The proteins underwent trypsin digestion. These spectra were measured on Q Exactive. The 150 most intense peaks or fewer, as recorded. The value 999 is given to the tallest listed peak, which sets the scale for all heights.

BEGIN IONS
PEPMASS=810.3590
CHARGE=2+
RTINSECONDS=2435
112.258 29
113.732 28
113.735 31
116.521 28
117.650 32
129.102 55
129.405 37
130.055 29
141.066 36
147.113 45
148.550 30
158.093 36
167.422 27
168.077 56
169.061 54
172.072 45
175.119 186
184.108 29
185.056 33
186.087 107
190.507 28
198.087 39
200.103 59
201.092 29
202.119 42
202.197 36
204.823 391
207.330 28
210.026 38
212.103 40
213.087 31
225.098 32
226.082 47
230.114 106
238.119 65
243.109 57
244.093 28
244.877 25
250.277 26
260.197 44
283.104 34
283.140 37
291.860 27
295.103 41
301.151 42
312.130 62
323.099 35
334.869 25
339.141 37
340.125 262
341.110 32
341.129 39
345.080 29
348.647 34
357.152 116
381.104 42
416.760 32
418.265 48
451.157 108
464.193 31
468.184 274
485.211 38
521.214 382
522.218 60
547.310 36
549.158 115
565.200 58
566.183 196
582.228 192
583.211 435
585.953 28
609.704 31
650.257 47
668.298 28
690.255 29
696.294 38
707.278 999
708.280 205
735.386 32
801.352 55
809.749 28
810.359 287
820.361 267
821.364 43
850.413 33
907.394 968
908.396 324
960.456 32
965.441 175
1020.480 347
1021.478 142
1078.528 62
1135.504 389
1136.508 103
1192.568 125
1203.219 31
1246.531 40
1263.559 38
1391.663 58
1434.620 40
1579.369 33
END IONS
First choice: QGGNQDISIGEGC[+57.0215]ER
How sure: 99%
PTMs: carbamidomethylation on C13
Calculated monoisotopic mass: 1618.7005 Da
Precursor error: +1.8 ppm
Explained intensity: 68%
Bond coverage: 12 of 14
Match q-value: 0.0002
Observed mass: 1618.703 Da
Fragment matches:
* 158.093 = a2
* 168.077 = b2-H2O
* 169.061 = b2-NH3
* 172.072 = GN internal
* 175.119 = y1
* 186.087 = b2
* 225.098 = b3-H2O
* 226.082 = b3-NH3
* 243.109 = b3
* 244.093 = QD internal
* 339.141 = b4-H2O
* 340.125 = b4-NH3
* 341.129 = b4-NH3+i
* 357.152 = b4
* 464.193 = y3
* 468.184 = b5-NH3
* 485.211 = b5
* 521.214 = y4
* 522.218 = y4+i
* 582.228 = b6-H2O
* 583.211 = b6-NH3
* 650.257 = y5
* 690.255 = y6-NH3
* 696.294 = b7-NH3
* 707.278 = y6
* 708.280 = y6+i
* 801.352 = prec-H2O^2
* 810.359 = prec^2
* 820.361 = y7
* 821.364 = y7+i
* 907.394 = y8
* 908.396 = y8+i
* 1020.480 = y9
* 1021.478 = y9+i
* 1135.504 = y10
* 1136.508 = y10+i
* 1246.531 = y11-NH3
* 1263.559 = y11
* 1434.620 = y13